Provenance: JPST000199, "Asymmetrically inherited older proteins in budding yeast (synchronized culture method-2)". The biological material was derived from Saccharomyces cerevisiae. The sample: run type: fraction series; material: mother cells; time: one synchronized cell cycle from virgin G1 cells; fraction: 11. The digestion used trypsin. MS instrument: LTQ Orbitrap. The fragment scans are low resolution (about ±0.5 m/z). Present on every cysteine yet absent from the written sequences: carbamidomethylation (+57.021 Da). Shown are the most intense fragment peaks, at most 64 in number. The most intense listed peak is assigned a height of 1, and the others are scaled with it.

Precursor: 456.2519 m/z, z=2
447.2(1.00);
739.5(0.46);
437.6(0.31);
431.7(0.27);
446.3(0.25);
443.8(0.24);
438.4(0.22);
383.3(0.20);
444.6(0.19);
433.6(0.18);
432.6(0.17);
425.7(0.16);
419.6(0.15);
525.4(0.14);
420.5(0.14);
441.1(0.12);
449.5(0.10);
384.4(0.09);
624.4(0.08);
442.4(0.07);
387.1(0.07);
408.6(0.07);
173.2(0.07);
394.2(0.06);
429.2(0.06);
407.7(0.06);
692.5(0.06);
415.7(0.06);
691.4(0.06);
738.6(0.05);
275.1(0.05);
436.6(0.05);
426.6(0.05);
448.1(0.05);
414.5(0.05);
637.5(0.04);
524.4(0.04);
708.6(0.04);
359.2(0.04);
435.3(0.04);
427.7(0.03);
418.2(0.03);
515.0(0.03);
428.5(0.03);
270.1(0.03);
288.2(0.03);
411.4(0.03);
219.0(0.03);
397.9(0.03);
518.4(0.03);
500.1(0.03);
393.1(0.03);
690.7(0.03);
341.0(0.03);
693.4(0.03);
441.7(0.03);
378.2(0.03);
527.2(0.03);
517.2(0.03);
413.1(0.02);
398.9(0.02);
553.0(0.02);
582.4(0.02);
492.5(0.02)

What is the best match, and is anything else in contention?
ATDVMLAGK[+6.0201]
Confidence: 0.98

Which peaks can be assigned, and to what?
525.4 y5
624.4 y6
739.5 y7
173.2 b2
288.2 b3
518.4 b5
270.1 b3-H2O
447.2 prec-H2O++

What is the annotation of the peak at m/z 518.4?
The ion b5 gives the peak at m/z 518.4; it corresponds to the first 5 residues (ATDVM), charge 1+.